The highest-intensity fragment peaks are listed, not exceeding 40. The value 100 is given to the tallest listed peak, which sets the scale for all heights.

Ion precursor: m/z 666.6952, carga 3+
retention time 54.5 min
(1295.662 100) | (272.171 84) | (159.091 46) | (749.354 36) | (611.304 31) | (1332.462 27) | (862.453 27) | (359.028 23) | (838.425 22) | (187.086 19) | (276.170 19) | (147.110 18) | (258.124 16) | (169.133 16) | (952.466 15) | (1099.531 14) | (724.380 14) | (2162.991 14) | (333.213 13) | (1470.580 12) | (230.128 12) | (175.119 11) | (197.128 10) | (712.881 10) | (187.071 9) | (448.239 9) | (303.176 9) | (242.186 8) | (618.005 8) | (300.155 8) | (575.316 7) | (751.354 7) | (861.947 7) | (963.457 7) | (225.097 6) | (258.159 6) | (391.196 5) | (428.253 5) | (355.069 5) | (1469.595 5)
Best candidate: FKDALKPVFNNLYDSVK
Posterior probability: 0.99
Other candidates: -
Monoisotopic mass: 1997.0622 Da
Mass error: +0.8 ppm
Backbone bonds with an ion: 12 of 16
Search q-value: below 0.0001
Protein match: Ketol-acid reductoisomerase, mitochondrial (SMACR_03111, A0A8S8ZUD5)
Species: Sordaria macrospora
Order not shown by the fragments: F1-K2, A4-L5, P7-V8, S15-V16
Fragment ions: 147.110 [y1], 258.159 [b2-H2O], 276.170 [b2], 300.155 [int(DAL)], 333.213 [y3], 391.196 [b3], 448.239 [y4], 575.316 [b5], 611.304 [y5], 724.380 [y6], 838.425 [y7], 861.947 [y15++], 952.466 [y8], 1099.531 [y9], 1295.662 [y11]

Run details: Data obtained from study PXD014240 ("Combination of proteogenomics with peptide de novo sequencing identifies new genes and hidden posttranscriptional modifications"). The sample is from Sordaria macrospora. Sample details: strain: R19027 (wild type); genotype: wild type; genome: PRJNA391581; material: mycelium; time: 7 days; medium: BMM liquid medium; method: trypsin digestion, pH 8. Enzyme used for proteolysis: trypsin.